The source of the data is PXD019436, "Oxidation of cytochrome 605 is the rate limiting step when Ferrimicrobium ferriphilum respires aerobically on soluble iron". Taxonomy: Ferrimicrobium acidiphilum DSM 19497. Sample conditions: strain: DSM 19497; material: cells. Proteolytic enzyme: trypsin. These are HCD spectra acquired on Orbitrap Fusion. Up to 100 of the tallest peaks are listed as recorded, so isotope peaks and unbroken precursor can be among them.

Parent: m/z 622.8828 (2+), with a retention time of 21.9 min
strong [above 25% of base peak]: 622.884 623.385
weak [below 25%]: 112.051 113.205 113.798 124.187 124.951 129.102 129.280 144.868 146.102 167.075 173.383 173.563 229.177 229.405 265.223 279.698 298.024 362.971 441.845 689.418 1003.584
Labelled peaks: {"129.102": "y1-H2O", "622.884": "precursor++", "623.385": "precursor++ iso1", "689.418": "y6", "1003.584": "y9"}
Leading candidate: KINTVTIQVTK (confidence 60%)
Precursor neutral mass: 1243.751 Da